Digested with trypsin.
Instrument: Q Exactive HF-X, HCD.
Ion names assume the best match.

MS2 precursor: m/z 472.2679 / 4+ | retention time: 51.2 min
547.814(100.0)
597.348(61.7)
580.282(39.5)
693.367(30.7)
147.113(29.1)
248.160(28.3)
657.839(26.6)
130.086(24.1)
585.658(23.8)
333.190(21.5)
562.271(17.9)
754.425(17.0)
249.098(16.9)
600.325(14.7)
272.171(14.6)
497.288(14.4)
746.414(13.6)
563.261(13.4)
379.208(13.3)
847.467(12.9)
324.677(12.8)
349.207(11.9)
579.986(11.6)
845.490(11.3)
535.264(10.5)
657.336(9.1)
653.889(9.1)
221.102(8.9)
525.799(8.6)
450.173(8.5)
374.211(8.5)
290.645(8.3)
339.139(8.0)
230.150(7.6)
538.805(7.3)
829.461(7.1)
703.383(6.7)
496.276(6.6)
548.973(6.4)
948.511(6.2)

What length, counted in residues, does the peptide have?
Residues: 16.

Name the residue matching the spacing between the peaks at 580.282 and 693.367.
It works out to 113.085, which fits leucine or isoleucine (L/I) (residue mass 113.084).

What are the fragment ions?
* 147.11 = y1
* 248.16 = y2
* 349.21 = y3
* 496.28 = y4
* 497.29 = y8++
* 547.81 = y9++
* 597.35 = y10++
* 653.89 = y11++
* 754.43 = y13++
* 548.97 = y14+++
* 379.21 = b3
* 580.28 = b5
* 290.65 = b5++
* 693.37 = b6
* 130.09 = y1-NH3
* 230.15 = y2-H2O
* 538.81 = y9-H2O++
* 562.27 = b5-H2O
* 563.26 = b5-NH3
* 339.14 = internal-HSN

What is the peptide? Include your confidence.
IQHSNIVTLREVFTTK
Assignment confidence: 0.99

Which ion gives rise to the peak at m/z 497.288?
m/z 497.288: y8++, the last 8 residues (LREVFTTK), charge 2+.